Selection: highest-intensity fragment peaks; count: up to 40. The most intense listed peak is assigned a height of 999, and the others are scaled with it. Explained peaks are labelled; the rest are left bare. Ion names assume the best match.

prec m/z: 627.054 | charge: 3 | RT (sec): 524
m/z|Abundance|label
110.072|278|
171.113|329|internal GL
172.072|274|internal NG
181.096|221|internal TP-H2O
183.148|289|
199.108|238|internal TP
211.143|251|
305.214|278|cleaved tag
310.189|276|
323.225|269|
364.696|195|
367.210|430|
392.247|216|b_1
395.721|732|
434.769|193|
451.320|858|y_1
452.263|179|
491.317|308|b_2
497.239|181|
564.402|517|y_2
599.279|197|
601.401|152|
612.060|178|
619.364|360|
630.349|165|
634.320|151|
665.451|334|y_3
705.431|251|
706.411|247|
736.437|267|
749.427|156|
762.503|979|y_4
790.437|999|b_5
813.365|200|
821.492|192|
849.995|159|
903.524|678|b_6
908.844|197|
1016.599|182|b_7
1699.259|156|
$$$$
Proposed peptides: {"[TMTpro]-SVQNGLLTPTLK[TMTpro]": "99%"}
Mods: a TMTpro tag on the N-terminus and a TMTpro tag on K12
Chemical formula: C72[13C]14H149N17[15N]4O24
Monoisotopic mass: 1878.1435 Da
Bonds covered: 9 of 11
Protein: Long-chain-fatty-acid--CoA ligase 6 (ACSL6, Q9UKU0)
Protein positions: 664-675
Organism: Homo sapiens
Precursor neutral mass: 1878.140 Da
Cleavage: one end was not made by the enzyme
Residues the ladder does not order: Q3-G5

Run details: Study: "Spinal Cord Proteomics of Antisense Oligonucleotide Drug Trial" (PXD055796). Sample origin: Homo sapiens. The sample: run type: fraction series; material: spinal cord tissue; extract: high-pH reversed-phase peptide fraction; fraction: 24. Proteins were proteolysed with trypsin. Instrument: Orbitrap Astral (fragmentation by HCD).